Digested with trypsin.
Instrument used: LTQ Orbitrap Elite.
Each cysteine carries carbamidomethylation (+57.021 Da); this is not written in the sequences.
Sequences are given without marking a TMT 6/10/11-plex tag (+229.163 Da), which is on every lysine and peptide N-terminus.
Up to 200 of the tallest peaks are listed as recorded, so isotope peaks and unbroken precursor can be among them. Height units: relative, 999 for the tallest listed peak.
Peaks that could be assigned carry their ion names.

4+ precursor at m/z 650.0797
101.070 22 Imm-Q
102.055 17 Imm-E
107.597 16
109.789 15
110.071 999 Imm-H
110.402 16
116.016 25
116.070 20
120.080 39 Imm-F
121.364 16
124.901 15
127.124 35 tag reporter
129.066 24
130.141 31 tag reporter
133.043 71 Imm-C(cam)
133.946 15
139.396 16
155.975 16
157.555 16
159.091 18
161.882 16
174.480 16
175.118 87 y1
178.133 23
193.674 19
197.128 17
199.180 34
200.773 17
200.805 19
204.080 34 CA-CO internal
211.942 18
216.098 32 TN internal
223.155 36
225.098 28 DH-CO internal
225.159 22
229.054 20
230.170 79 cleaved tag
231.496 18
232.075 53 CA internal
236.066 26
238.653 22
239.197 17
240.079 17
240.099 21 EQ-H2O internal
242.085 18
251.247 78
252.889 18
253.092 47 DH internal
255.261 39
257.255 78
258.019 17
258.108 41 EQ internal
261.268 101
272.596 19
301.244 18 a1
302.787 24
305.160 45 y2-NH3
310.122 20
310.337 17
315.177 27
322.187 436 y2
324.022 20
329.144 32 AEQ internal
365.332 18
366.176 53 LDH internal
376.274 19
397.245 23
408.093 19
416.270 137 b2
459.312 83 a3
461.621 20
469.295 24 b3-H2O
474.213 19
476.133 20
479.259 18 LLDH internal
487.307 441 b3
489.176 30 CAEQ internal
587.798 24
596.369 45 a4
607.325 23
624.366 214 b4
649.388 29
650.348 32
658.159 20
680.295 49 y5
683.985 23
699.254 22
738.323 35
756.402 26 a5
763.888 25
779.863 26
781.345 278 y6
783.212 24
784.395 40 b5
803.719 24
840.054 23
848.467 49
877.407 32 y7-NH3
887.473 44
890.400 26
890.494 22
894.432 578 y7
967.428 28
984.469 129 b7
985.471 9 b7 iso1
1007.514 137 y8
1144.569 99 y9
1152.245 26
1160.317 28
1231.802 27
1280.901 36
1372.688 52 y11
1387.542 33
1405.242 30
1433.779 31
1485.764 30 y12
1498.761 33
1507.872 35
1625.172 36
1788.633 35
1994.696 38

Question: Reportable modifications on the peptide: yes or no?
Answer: No.

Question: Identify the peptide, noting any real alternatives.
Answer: VSAHCAEQLLDHIITNEDFR 99%

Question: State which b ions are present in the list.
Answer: b2, b3, b4, b5 and b7.

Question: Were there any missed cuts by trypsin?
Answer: No missed sites.

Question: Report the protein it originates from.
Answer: Protein phosphatase 1B (MGAL_10B087211, A0A8B6FGQ8), residues 67 to 86.

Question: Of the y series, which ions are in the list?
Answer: y1, y2, y5, y6, y7, y8, y9, y11 and y12.